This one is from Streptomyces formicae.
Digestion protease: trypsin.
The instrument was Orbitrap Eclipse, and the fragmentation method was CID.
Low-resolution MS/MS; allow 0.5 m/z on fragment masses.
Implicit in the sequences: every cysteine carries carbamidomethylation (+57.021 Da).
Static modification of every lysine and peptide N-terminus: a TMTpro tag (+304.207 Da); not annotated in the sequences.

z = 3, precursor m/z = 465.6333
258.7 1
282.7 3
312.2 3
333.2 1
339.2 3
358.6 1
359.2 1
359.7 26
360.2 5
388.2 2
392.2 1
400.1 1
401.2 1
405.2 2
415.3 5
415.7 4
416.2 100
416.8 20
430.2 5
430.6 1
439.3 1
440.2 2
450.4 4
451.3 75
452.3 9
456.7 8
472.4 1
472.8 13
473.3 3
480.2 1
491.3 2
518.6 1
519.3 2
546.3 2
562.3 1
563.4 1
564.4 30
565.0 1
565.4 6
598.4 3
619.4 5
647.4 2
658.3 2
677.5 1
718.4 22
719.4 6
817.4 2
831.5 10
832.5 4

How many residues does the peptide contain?
Residues: 8.

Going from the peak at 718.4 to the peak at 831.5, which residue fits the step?
For a gap of 113.1, the match is leucine or isoleucine (L/I), with residue mass 113.1.

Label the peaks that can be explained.
282.7 → y2²⁺
339.2 → y3²⁺
359.7 → b5²⁺
416.2 → b6²⁺
451.3 → y1
452.3 → y1 M+1
472.8 → b7²⁺
564.4 → y2
718.4 → b5
719.4 → b5 M+1
831.5 → b6
832.5 → b6 M+1

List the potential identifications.
AAAEALLK
Confidence: 99%

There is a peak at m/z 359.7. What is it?
For m/z 359.7, the assignment is b5²⁺: the first 5 residues (AAAEA), charge 2+.